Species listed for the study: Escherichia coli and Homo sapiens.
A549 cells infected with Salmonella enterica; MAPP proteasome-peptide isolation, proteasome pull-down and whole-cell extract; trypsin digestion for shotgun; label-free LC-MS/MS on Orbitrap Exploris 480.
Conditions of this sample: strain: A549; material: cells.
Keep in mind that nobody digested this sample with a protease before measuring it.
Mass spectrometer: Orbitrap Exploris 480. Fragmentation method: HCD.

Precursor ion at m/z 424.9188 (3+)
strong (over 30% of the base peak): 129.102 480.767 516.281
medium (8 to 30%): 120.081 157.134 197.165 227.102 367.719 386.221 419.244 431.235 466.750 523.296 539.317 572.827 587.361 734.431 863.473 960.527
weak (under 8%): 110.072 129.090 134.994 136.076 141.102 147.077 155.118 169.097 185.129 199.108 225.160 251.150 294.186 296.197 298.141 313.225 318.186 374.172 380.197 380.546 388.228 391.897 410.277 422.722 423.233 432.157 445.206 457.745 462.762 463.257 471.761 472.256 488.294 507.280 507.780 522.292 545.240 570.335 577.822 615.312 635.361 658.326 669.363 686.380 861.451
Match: KLAPEFAKRNV (confidence 99%)
Error: -0.3 ppm
Matched intensity: 71%
Bonds covered: 7 of 10
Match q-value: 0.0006
Source protein: Peroxiredoxin-6 (PRDX6, P30041)
Protein positions: 56-66
Species: Homo sapiens
Assigned peaks:
ion	m/z
immonium F	120.08
int. AP-CO	141.10
int. LA-CO	157.13
int. AP	169.10
int. LA	185.13
int. PE-CO	199.11
b2-NH3	225.16
int. PE	227.10
y5^2+	294.19
b3-NH3	296.20
int. APE	298.14
b3	313.23
y6^2+	367.72
int. PEF	374.17
y3	388.23
b4	410.28
precursor-NH3^3+	419.24
y7-H2O^2+	423.23
int. APEF	445.21
y8-H2O^2+	471.76
y8-NH3^2+	472.26
y8^2+	480.77
y9-H2O^2+	507.28
y9-H2O^2+ iso1	507.78
y9^2+	516.28
b5-NH3	522.29
b5	539.32
y5-NH3	570.34
y10^2+	572.83
y5	587.36
b6-NH3	669.36
b6	686.38
y6	734.43
y7	863.47
y8	960.53